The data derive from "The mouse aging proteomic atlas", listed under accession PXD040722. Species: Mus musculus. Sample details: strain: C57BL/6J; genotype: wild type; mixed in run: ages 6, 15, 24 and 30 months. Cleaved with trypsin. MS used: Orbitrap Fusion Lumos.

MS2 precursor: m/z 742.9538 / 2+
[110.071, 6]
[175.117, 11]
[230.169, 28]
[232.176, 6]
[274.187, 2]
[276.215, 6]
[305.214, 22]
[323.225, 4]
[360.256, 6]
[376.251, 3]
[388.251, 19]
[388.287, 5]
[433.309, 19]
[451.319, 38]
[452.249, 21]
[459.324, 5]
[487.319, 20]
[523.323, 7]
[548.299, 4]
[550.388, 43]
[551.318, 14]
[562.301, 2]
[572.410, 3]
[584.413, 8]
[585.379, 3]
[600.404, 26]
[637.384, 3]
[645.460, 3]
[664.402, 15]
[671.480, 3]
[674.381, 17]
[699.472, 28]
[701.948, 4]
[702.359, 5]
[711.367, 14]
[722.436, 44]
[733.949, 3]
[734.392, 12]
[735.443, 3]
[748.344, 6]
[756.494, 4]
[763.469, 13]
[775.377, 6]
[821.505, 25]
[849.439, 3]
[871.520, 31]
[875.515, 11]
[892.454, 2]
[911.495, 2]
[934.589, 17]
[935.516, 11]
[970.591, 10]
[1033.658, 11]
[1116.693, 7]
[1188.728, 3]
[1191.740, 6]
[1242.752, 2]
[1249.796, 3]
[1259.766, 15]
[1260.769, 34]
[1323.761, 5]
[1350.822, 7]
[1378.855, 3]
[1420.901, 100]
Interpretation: [+304.2071]-M[+15.9949]VLVGDVK[+304.2071]
Confidence: 99%
Precursor error: +0.1 ppm
Share of listed intensity explained: 51%
Bond coverage: 6 of 7
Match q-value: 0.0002
Peak assignments:
* 722.44 = y4
* 550.39 = y2
* 451.32 = y1
* 871.52 = b6-CH4SO
* 699.47 = b4-CH4SO
* 600.40 = b3-CH4SO
* 821.51 = y5
* 305.21 = intact tag
* 452.25 = b1
* 487.32 = b2-CH4SO
* 433.31 = y1-H2O
* 934.59 = y6
* 664.40 = b3
* 551.32 = b2
* 763.47 = b4
* 1033.66 = y7
* 935.52 = b6
* 970.59 = b7-CH4SO
* 523.32 = a2
* 756.49 = b5-CH4SO
* 733.95 = precursor-H2O^2